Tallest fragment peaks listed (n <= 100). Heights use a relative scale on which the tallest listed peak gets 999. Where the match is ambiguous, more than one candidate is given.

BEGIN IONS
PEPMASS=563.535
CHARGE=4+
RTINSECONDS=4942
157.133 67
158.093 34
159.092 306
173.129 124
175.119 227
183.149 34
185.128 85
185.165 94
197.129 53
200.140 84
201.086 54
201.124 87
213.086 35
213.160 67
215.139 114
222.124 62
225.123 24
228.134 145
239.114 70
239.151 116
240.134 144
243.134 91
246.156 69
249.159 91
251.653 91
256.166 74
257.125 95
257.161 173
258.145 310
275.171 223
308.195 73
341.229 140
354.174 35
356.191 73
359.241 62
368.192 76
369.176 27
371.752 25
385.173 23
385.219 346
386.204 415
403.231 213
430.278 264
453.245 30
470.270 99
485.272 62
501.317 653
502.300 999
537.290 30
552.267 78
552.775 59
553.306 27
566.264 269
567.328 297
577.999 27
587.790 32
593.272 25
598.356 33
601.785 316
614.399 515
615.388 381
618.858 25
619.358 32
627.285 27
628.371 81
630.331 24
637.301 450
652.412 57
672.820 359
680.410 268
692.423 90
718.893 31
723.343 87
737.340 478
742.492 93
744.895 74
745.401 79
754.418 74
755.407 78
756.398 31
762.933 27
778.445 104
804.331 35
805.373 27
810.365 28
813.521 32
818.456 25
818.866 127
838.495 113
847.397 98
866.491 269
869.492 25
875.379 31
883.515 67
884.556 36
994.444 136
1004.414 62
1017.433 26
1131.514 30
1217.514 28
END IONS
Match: KQNVFDDFHAAAEYLVQQK, 99%
Chemical formula: C102H151N27O31
Calculated monoisotopic mass: 2250.1069 Da
Cleavages seen: 12 of 18
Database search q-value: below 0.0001
Protein: prolyl oligopeptidase (pep, Q1DAS8)
Protein's organism: Myxococcus xanthus
Measured neutral mass: 2250.111 Da
Identified fragments:
185.17 int. LV-28
200.14 int. VQ-28
201.09 int. AE
213.16 int. LV
228.13 int. VQ
239.15 b2-18
240.13 b2-17
251.65 y4^2
257.13 int. QQ
257.16 b2
258.15 y2-17
275.17 y2
308.20 y5^2
354.17 b3-17
356.19 int. VQQ
385.22 y3-18
386.20 y3-17
403.23 y3
453.25 b4-17
470.27 b4
485.27 y4-17
502.30 y4
566.26 b9^2
593.27 b10-17^2
598.36 y5-17
601.79 b10^2
615.39 y5
637.30 b11^2
672.82 b12^2
737.34 b13^2
778.45 y6
810.37 b14-17^2
818.87 b14^2
847.40 b7
1131.51 b9

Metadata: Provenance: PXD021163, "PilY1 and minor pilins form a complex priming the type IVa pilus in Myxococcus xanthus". Sampled organism(s): Myxococcus xanthus DK 1622. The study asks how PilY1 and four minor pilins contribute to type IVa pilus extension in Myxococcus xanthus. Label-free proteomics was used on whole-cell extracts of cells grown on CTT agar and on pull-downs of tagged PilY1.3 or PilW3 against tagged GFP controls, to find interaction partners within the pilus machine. Experimental condition: strain: DK1622 derivative. Enzyme used for proteolysis: trypsin. The mass spectrometer was Q Exactive.